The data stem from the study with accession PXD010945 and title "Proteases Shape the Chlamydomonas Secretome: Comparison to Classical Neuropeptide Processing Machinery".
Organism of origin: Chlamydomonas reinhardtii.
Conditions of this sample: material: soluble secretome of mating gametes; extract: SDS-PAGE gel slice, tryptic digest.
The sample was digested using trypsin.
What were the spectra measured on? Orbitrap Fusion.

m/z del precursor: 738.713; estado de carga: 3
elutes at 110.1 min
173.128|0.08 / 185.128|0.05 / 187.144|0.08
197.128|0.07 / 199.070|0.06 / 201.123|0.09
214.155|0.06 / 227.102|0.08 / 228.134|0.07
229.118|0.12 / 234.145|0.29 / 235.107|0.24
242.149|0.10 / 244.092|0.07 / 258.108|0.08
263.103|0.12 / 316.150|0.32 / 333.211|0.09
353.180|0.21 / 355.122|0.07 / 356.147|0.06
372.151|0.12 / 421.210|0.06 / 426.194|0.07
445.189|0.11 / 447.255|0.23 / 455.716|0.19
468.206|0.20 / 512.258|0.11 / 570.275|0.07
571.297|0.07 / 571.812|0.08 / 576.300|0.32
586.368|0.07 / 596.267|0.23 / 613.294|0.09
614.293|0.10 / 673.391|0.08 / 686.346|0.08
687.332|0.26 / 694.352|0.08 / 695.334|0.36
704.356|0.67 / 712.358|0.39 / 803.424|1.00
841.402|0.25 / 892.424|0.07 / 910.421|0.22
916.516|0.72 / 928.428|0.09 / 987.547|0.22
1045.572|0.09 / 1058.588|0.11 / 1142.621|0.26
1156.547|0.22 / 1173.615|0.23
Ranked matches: {"QLQDQVESLDAALVQENVSK": "99%"}
Elemental formula: C93H156N26O36
Bonds covered: 15 of 19
Protein's organism: Chlamydomonas reinhardtii
Marked peaks: 173.128 SL-28 internal, 185.128 AL internal, 201.123 SL internal, 214.155 a2, 228.134 QV internal, 229.118 VE internal, 234.145 y2, 242.149 b2, 244.092 QD internal, 258.108 QE internal, 316.150 VES internal, 333.211 y3, 353.180 b3-17, 372.151 QDQ internal, 445.189 ESLD internal, 447.255 y4, 468.206 b4-17, 576.300 y5, 596.267 b5-17, 613.294 b5, 686.346 y6-18, 687.332 y6-17, 694.352 b6-18, 695.334 b6-17, 704.356 y6, 712.358 b6, 803.424 y7, 841.402 b7, 910.421 b8-18, 916.516 y8, 928.428 b8, 987.547 y9, 1058.588 y10, 1156.547 b10, 1173.615 y11